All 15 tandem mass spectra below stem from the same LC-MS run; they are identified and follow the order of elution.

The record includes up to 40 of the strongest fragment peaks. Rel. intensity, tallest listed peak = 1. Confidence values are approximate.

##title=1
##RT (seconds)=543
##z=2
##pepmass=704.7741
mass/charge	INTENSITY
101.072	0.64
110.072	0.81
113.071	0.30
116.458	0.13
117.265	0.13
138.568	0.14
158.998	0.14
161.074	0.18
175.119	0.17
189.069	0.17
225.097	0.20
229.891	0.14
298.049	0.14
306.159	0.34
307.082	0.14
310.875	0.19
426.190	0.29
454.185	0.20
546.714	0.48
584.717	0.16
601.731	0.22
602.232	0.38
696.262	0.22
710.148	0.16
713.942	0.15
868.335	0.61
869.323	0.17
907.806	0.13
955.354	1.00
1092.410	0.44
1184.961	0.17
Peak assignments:
mz,ion
175.119,y1
306.159,y2
868.335,y7
955.354,y8
1092.410,y9
546.714,y9++
189.069,b2
454.185,b4
601.731,y10-H2O++
602.232,y10-NH3++
161.074,a2
426.190,a4
696.262,parent-NH3++
225.097,HS internal
101.072,Q immonium
110.072,H immonium
Peptide call: GMQHSSC(+57.02)GEEMR (99%)
Calculated mass: 1407.5330 Da; Mass error: +0.5 ppm; Share of listed intensity explained: 73%

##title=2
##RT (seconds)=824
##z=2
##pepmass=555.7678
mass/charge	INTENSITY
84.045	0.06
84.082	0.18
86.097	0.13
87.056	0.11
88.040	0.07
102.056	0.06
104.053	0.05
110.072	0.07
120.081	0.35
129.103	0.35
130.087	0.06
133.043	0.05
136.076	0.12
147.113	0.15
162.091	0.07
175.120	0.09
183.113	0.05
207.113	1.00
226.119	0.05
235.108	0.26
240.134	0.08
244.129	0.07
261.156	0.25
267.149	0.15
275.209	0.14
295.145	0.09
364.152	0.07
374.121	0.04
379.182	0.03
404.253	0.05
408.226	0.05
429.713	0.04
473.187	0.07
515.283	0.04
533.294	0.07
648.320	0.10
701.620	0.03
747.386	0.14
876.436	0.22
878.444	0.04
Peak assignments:
mz,ion
147.113,y1
275.209,y2
404.253,y3
533.294,y4
267.149,y4++
648.320,y5
747.386,y6
876.436,y7
235.108,b2
364.152,b3
129.103,y1-H2O
130.087,y1-NH3
515.283,y4-H2O
429.713,y7-H2O++
207.113,a2
374.121,DEE internal
473.187,EVDE internal
84.045,E-H2O immonium
84.082,K-NH3 immonium
88.040,D immonium
102.056,E immonium
120.081,F immonium
Peptide call: SFEVDEEKK (90%)
Calculated mass: 1109.5241 Da; Mass error: -2.7 ppm; Share of listed intensity explained: 72%

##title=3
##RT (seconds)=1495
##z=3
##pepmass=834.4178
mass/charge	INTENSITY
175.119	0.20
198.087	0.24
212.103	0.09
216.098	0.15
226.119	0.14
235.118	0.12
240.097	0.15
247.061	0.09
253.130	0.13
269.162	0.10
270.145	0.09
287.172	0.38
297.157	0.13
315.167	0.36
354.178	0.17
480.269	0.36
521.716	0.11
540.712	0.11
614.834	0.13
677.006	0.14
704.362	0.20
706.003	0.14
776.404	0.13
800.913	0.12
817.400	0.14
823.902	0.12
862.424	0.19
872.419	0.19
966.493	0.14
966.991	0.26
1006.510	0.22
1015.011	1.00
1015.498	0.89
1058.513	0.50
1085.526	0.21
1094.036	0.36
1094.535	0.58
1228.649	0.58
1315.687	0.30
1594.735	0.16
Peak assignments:
mz,ion
175.119,y1
480.269,y4
704.362,y6
862.424,y8
1228.649,y12
614.834,y12++
1315.687,y13
966.493,y19++
1015.011,y20++
1058.513,y21++
1094.036,y22++
216.098,b3
315.167,b4
1085.526,y22-NH3++
198.087,b3-H2O
297.157,b4-H2O
287.172,a4
235.118,HP internal
966.991,y19++ iso1
1094.535,y22++ iso1
Peptide call: ASGVASPSGTSFHSPGLVSASHPAHR (90%)
Calculated mass: 2500.2207 Da; Mass error: +4.3 ppm; Share of listed intensity explained: 65%

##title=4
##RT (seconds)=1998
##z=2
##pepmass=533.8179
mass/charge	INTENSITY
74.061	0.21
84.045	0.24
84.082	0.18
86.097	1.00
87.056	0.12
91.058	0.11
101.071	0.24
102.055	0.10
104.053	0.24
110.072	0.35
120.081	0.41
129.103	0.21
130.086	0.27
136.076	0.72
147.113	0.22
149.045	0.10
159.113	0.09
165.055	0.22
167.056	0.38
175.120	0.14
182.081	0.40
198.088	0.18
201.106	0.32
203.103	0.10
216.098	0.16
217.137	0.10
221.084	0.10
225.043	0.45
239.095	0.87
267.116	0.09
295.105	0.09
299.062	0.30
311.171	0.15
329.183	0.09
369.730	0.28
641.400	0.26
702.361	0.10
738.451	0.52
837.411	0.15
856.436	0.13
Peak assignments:
mz,ion
147.113,y1
641.400,y6
738.451,y7
369.730,y7++
216.098,b2
329.183,b3
129.103,y1-H2O
130.086,y1-NH3
198.088,b2-H2O
311.171,b3-H2O
101.071,a1
84.045,Q-NH3 immonium
84.082,K-NH3 immonium
86.097,L/I immonium
Peptide call: QSLPPGIQVK (90%)
Calculated mass: 1065.6182 Da; Mass error: +2.8 ppm; Share of listed intensity explained: 39%

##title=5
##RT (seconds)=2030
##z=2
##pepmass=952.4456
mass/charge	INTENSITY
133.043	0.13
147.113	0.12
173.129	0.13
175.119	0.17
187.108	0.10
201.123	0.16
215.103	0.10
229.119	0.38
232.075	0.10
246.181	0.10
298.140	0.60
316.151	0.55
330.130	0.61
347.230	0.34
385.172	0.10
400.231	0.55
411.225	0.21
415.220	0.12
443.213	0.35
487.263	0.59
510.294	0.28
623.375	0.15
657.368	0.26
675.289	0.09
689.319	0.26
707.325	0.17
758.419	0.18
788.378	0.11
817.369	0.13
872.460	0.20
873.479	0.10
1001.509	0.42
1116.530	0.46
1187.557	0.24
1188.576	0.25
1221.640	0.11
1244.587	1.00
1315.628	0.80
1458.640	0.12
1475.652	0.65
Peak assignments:
mz,ion
175.119,y1
400.231,y3
487.263,y4
657.368,y6
758.419,y7
872.460,y8
1001.509,y9
1116.530,y10
1187.557,y11
1244.587,y12
1315.628,y13
1475.652,y14
229.119,b2
316.151,b3
1458.640,y14-NH3
298.140,b3-H2O
411.225,b4-H2O
201.123,a2
232.075,C(+57.02)A internal
133.043,C(cam) immonium
Peptide call: IDSLC(+57.02)AGADENTGLSPQR (99%)
Calculated mass: 1902.8742 Da; Mass error: +1.3 ppm; Share of listed intensity explained: 68%

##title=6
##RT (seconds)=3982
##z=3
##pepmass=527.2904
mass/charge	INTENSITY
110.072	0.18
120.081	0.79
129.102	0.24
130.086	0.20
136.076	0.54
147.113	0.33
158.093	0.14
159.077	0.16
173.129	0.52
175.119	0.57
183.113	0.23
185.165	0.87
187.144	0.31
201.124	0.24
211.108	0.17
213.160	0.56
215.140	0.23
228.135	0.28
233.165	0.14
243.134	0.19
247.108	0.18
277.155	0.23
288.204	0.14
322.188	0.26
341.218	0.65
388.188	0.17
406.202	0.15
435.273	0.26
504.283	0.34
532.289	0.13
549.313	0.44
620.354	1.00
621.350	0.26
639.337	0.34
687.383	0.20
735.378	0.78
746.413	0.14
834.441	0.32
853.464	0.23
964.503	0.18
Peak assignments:
mz,ion
175.119,y1
322.188,y2
435.273,y3
549.313,y4
620.354,y5
735.378,y6
834.441,y7
213.160,b2
341.218,b3
504.283,b4
746.413,b6
158.093,y1-NH3
532.289,y4-NH3
185.165,a2
215.140,LE-CO internal
228.135,VQ internal
243.134,LE internal
277.155,YL internal
120.081,F immonium
136.076,Y immonium
Peptide call: IVQYLEVDANLFR (99%)
Calculated mass: 1578.8406 Da; Mass error: +5.5 ppm; Share of listed intensity explained: 66%

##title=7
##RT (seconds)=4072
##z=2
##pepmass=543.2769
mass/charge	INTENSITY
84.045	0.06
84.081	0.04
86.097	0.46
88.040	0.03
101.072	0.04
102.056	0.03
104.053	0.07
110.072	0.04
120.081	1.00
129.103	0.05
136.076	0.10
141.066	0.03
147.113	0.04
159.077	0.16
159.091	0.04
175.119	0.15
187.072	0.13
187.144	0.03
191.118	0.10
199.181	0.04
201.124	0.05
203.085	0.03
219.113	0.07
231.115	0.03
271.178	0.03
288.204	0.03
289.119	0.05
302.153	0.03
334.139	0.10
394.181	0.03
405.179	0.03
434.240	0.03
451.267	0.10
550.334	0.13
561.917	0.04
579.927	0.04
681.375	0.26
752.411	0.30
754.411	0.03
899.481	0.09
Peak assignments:
mz,ion
175.119,y1
288.204,y2
451.267,y3
550.334,y4
681.375,y5
752.411,y6
899.481,y7
187.072,b2
334.139,b3
405.179,b4
271.178,y2-NH3
434.240,y3-NH3
88.040,a1
159.077,a2
191.118,AF-CO internal
203.085,AM internal
219.113,AF internal
231.115,MV internal
302.153,AMV internal
394.181,MVY internal
86.097,L/I immonium
104.053,M immonium
120.081,F immonium
136.076,Y immonium
Peptide call: DAFAMVYLR (99%)
Calculated mass: 1084.5376 Da; Mass error: +1.6 ppm; Share of listed intensity explained: 85%

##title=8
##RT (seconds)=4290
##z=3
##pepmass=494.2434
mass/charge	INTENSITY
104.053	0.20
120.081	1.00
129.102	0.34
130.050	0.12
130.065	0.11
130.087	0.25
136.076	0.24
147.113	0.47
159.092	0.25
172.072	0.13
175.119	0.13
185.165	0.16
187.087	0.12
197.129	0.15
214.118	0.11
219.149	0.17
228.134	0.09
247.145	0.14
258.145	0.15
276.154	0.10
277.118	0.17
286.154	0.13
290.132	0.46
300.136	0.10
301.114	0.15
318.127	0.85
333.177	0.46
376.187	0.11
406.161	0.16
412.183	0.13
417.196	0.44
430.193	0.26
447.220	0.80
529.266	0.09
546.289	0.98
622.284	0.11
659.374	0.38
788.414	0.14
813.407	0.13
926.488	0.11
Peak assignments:
mz,ion
147.113,y1
276.154,y2
333.177,y3
447.220,y4
546.289,y5
659.374,y6
788.414,y7
318.127,b2
417.196,b3
129.102,y1-H2O
130.087,y1-NH3
258.145,y2-H2O
430.193,y4-NH3
529.266,y5-NH3
290.132,a2
172.072,NG internal
214.118,VN internal
219.149,VF-CO internal
247.145,VF internal
277.118,FE internal
286.154,WV internal
301.114,NGE internal
376.187,VFE internal
406.161,FEE internal
104.053,M immonium
120.081,F immonium
159.092,W immonium
Peptide call: MWVFEEIVNGEK (99%)
Calculated mass: 1479.7068 Da; Mass error: +1.1 ppm; Share of listed intensity explained: 84%

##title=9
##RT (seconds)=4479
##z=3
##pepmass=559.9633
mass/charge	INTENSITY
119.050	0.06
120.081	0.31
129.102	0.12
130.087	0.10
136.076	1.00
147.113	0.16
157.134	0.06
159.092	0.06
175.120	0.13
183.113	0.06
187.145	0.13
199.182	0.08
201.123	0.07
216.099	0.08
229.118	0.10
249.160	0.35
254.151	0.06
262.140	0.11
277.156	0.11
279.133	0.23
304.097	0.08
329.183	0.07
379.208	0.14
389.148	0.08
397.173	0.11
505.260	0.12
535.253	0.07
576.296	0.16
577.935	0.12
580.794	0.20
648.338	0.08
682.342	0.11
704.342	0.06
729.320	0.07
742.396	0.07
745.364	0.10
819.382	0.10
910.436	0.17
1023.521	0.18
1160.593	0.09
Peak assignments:
mz,ion
147.113,y1
262.140,y2
535.253,y4
648.338,y5
910.436,y7
1023.521,y8
580.794,y9++
277.156,b2
129.102,y1-H2O
130.087,y1-NH3
745.364,y6-H2O
249.160,a2
201.123,DL-CO internal
229.118,DL internal
379.208,LQH internal
389.148,DLC(+57.02) internal
120.081,F immonium
136.076,Y immonium
Peptide call: YLLQHLFDLC(+57.02)IDK (99%)
Calculated mass: 1676.8596 Da; Mass error: +5.0 ppm; Share of listed intensity explained: 62%

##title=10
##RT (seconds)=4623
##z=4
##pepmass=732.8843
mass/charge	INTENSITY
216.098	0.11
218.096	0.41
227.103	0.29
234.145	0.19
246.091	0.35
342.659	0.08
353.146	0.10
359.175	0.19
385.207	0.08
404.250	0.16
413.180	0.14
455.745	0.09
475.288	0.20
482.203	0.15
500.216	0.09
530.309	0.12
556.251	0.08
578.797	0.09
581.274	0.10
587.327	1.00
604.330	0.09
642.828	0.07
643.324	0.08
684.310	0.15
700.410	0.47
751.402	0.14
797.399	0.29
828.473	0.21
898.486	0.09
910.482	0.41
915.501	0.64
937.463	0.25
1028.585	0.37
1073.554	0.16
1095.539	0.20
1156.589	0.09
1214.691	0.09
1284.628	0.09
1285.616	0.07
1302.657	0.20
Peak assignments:
mz,ion
530.309,y4
587.327,y5
700.410,y6
828.473,y7
915.501,y8
1028.585,y9
1214.691,y11
556.251,b5
684.310,b6
342.659,b6++
797.399,b7
910.482,b8
455.745,b8++
1073.554,b9
1302.657,b11
898.486,y8-NH3
1156.589,b10-H2O
578.797,b10-H2O++
1284.628,b11-H2O
1285.616,b11-NH3
642.828,b11-H2O++
643.324,b11-NH3++
216.098,SQ internal
227.103,PE internal
413.180,PEW internal
500.216,PEWS internal
Peptide call: M(+15.99)SALHQIIYTQPEWSVLSQIGNQLR (95%)
Calculated mass: 2927.4964 Da; Mass error: +4.0 ppm; Share of listed intensity explained: 68%

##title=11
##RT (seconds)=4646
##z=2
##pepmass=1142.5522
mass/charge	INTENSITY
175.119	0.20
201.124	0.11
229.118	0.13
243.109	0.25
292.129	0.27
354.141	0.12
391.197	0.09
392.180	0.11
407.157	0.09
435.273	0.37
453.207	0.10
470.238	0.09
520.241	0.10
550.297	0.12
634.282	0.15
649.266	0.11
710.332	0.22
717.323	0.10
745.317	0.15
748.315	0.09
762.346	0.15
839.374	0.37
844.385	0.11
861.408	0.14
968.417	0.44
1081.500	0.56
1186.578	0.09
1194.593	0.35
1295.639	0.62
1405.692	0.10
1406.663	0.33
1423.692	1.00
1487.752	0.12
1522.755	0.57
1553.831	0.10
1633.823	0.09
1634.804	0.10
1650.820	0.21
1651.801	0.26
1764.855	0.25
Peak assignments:
mz,ion
175.119,y1
435.273,y3
550.297,y4
710.332,y5
839.374,y6
968.417,y7
1081.500,y8
1194.593,y9
1295.639,y10
1423.692,y11
1522.755,y12
1650.820,y13
1764.855,y14
229.118,b2
392.180,b3
520.241,b4
634.282,b5
762.346,b6
861.408,b7
1405.692,y11-H2O
1406.663,y11-NH3
745.317,b6-NH3
844.385,b7-NH3
1186.578,b10-NH3
201.124,a2
243.109,QN internal
292.129,YQ internal
407.157,DYQ internal
470.238,QNQV internal
Peptide call: IDYQNQVQTLLEEC(+57.02)DFIR (99%)
Calculated mass: 2283.0841 Da; Mass error: +2.5 ppm; Share of listed intensity explained: 86%

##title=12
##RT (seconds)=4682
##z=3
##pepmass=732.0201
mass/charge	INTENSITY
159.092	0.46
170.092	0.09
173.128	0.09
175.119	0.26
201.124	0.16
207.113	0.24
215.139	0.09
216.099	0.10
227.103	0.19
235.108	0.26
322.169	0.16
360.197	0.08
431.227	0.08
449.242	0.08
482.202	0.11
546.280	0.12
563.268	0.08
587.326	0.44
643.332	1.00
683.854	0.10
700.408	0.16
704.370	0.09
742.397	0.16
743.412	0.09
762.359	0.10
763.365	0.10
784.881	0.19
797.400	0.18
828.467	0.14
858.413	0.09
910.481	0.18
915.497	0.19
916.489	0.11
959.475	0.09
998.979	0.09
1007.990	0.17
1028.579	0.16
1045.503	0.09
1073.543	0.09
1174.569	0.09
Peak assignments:
mz,ion
175.119,y1
360.197,y3
546.280,y4
643.332,y5
322.169,y5++
742.397,y6
1045.503,y9
1174.569,y10
235.108,b2
449.242,b4
763.365,b6
431.227,b4-H2O
207.113,a2
215.139,LT internal
159.092,W immonium
Peptide call: SFLTWQWAESSEVPWNAR (99%)
Calculated mass: 2193.0280 Da; Mass error: +4.8 ppm; Share of listed intensity explained: 49%
Probably co-isolated: M(+15.99)SALHQIIYTQPEWSVLSQIGNQLR (4+), giving y5 587.326, y6 700.408, b7 797.400, y7 828.467, b8 910.481, y8 915.497, y9 1028.579, b9 1073.543

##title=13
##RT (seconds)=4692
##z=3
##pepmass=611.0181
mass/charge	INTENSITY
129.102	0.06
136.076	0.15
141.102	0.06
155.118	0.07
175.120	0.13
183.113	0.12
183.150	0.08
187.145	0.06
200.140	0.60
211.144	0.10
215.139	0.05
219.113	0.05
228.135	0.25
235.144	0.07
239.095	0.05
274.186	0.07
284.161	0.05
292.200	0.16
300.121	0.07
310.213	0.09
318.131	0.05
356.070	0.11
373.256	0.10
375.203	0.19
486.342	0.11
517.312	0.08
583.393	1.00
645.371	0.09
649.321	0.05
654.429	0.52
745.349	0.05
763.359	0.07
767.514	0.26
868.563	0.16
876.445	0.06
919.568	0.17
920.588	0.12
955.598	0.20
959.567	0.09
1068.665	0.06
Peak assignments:
mz,ion
175.120,y1
274.186,y2
373.256,y3
486.342,y4
583.393,y5
292.200,y5++
654.429,y6
767.514,y7
868.563,y8
955.598,y9
1068.665,y10
228.135,b2
375.203,b3
763.359,b7
876.445,b8
745.349,b7-H2O
200.140,a2
183.150,PL-CO internal
187.145,TL-CO internal
211.144,PL internal
215.139,TL internal
219.113,FA internal
300.121,STE-H2O internal
310.213,PLV internal
318.131,STE internal
Peptide call: NLFASTELSTLAPLVVR (99%)
Calculated mass: 1830.0251 Da; Mass error: +4.0 ppm; Share of listed intensity explained: 77%

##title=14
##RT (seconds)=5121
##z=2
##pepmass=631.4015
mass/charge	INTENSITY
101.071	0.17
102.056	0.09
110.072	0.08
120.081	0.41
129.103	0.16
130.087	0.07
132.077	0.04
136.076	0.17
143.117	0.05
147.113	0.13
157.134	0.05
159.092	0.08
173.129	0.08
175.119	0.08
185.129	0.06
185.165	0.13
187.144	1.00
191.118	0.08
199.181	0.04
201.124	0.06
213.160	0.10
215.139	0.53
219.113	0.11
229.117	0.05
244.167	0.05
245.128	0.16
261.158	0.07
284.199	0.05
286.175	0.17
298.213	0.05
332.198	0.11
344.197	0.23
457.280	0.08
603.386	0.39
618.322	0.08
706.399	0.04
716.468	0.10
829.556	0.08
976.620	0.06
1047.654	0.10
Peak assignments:
mz,ion
147.113,y1
603.386,y5
716.468,y6
829.556,y7
976.620,y8
1047.654,y9
215.139,b2
286.175,b3
129.103,y1-H2O
130.087,y1-NH3
187.144,a2
157.134,LA-CO internal
185.129,LA internal
185.165,VI-CO internal
191.118,AF-CO internal
213.160,VI internal
219.113,AF internal
245.128,PF internal
261.158,FL internal
332.198,LAF internal
344.197,PFV internal
457.280,IPFV internal
120.081,F immonium
Peptide call: TLAFLIPFVIK (99%)
Calculated mass: 1260.7846 Da; Mass error: +3.1 ppm; Share of listed intensity explained: 78%

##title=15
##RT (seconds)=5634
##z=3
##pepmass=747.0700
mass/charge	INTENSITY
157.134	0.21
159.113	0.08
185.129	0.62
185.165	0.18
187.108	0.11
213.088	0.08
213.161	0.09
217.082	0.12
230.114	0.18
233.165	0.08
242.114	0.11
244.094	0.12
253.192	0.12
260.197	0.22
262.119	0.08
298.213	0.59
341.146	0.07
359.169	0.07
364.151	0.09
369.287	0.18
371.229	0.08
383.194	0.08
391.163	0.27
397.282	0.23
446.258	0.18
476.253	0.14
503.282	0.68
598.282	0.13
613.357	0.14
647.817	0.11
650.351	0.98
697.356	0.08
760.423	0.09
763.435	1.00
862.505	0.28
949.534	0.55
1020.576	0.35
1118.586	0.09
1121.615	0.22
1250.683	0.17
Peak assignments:
mz,ion
260.197,y2
446.258,y4
503.282,y5
650.351,y6
763.435,y7
862.505,y8
949.534,y9
1020.576,y10
1121.615,y11
185.129,b2
298.213,b3
397.282,b4
613.357,b6
760.423,b7
1118.586,b10
371.229,y3-H2O
157.134,a2
369.287,a4
159.113,VS-CO internal
185.165,LV-CO internal
187.108,VS internal
213.161,LV internal
217.082,SE internal
230.114,TQ internal
244.094,GGE internal
262.119,FGG internal
364.151,SEF internal
391.163,FGGE internal
Peptide call: LALVSEFTQETASVIFGGEIK (99%)
Calculated mass: 2238.1784 Da; Mass error: +4.4 ppm; Share of listed intensity explained: 87%

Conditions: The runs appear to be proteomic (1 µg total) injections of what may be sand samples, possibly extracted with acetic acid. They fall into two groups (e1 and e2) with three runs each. Protein cleavage by trypsin. Fragmentation technique: HCD.